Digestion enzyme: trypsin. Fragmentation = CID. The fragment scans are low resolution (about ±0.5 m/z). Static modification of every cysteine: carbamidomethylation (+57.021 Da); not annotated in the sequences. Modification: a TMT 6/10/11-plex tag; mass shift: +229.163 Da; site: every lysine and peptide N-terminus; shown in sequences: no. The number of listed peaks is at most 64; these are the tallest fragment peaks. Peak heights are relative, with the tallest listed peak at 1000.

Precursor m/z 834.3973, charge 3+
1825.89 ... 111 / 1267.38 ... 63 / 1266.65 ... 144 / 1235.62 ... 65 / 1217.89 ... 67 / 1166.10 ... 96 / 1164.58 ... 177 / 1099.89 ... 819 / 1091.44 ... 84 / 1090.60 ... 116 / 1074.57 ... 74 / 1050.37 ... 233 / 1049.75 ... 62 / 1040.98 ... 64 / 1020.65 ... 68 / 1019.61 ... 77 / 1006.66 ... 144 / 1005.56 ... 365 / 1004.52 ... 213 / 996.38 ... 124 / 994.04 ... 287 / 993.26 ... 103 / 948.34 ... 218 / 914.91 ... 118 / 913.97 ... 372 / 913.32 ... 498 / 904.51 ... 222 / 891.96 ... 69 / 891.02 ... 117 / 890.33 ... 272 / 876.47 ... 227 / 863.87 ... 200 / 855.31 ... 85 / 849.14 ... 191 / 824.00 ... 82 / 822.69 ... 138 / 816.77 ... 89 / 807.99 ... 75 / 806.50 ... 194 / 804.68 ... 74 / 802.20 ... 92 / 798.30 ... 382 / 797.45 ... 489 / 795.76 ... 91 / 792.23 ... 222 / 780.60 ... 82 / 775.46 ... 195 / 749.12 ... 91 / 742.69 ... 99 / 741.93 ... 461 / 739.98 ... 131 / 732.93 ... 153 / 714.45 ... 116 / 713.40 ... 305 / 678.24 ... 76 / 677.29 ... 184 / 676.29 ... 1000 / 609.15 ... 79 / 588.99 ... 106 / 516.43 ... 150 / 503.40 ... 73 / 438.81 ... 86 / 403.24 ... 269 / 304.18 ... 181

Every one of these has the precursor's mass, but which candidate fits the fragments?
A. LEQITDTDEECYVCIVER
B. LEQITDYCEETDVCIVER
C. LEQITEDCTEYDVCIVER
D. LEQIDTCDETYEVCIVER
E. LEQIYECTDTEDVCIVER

Select E (LEQIYECTDTEDVCIVER). Totals of matched b and y ions: 7 for A, 8 for B, 8 for C, 8 for D and 14 for E.

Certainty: high
What each peak is: y(5) at 676.29, b(16)++ at 1099.89, b(13)++ at 913.32, b(11)-H2O++ at 797.45, b(10)++ at 741.93, b(6) at 1005.56, b(4) at 713.40, y(7) at 890.33, y(3) at 403.24, b(15)++ at 1050.37, b(5) at 876.47, b(13)-H2O++ at 904.51, b(12)++ at 863.87, y(6) at 775.46, b(11)++ at 806.50, y(5) isotope at 677.29, y(2) at 304.18, b(10)-H2O++ at 732.93, y(4) at 516.43, b(6) isotope at 1006.66, b(8) at 1266.65, y(12)-H2O++ at 739.98, b(16)-H2O++ at 1090.60, b(4) isotope at 714.45, b(13) at 1825.89, b(14)++ at 993.26, y(12)++ at 749.12, b(5)++ at 438.81, y(10)-H2O++ at 609.15, y(8) at 1019.61, b(6)++ at 503.40, y(10) at 1235.62, b(15)-H2O++ at 1040.98